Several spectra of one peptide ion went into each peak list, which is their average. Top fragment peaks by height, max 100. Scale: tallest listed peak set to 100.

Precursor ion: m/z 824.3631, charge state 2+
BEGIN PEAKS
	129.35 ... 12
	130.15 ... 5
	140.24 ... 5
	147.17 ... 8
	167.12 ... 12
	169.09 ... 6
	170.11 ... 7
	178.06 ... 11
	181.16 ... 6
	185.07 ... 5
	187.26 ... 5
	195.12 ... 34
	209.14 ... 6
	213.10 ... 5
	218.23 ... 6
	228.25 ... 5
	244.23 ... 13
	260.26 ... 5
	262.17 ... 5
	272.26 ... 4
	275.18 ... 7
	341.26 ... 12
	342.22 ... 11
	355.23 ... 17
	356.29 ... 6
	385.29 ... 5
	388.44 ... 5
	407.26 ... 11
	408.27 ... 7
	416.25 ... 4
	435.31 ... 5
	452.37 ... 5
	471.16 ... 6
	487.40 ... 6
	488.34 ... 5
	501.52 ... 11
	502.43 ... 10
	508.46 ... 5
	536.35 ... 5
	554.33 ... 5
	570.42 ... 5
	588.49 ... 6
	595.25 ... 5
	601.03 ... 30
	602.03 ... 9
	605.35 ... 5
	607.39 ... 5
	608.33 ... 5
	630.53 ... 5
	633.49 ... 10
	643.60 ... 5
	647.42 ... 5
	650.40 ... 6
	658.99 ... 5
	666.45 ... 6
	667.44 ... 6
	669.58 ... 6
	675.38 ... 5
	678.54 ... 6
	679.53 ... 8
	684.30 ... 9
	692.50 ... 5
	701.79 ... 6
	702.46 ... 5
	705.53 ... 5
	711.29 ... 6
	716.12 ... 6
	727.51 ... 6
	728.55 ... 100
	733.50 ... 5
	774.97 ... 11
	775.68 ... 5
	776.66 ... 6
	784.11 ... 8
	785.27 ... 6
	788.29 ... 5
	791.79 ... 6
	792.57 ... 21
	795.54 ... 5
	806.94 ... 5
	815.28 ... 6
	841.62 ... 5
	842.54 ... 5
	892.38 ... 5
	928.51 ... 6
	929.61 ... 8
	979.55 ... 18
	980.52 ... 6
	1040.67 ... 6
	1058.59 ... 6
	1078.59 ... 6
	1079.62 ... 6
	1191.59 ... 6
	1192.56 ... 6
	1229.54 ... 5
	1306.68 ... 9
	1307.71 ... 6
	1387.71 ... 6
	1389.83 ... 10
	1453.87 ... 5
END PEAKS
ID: GHM[Oxidation]NNVSC[Carbamidomethyl]VMFHAK
Confidence in the match: firm
Monoisotopic mass: 1646.7116 Da
Backbone bonds with an ion: 9 of 13
Stretches of unproven order: G1-H2, S7-V9, M10-F11
Fragment annotation: 147.17 (y1), 167.12 (a2), 195.12 (b2), 218.23 (y2), 342.22 (b3), 355.23 (y3), 356.29 (y3 isotope), 570.42 (b5), 633.49 (y5), 979.55 (y8), 980.52 (y8 isotope), 1078.59 (y9), 1192.56 (y10), 1306.68 (y11), 1307.71 (y11 isotope)

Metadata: The sample is from Zea mays. Fragmentation was done with HCD. Fragments were measured at unit resolution, so match them within 0.5 m/z.